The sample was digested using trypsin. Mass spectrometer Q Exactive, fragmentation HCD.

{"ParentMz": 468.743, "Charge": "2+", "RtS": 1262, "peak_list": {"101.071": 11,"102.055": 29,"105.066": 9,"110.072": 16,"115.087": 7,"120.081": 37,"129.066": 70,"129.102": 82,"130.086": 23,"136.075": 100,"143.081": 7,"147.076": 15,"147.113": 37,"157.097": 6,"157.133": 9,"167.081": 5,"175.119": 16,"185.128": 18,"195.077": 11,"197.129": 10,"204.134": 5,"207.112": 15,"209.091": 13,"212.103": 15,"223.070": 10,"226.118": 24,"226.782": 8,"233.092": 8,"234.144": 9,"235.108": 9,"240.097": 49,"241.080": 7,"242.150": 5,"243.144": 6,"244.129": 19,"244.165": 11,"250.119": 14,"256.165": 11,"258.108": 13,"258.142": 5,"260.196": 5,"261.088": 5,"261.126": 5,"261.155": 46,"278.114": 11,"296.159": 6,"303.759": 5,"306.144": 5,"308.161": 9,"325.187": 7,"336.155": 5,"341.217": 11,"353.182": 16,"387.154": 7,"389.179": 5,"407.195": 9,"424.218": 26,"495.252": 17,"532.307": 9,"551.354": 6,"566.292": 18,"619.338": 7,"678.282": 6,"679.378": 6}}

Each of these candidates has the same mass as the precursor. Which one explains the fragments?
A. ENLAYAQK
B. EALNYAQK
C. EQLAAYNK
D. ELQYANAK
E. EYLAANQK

Candidate C.

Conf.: secure, 99%
Ion assignments:
147.11  y1
261.16  y2
424.22  y3
495.25  y4
566.29  y5
679.38  y6
258.11  b2
129.10  y1-H2O
130.09  y1-NH3
243.14  y2-H2O
244.13  y2-NH3
407.20  y3-NH3
240.10  b2-H2O
241.08  b2-NH3
353.18  b3-H2O
102.06  a1
115.09  AA-CO internal
143.08  AA internal
157.13  LA-CO internal
185.13  LA internal
207.11  AY-CO internal
235.11  AY internal
242.15  QL internal
250.12  YN-CO internal
256.17  LAA internal
278.11  YN internal
306.14  AAY internal
101.07  Q immonium
136.08  Y immonium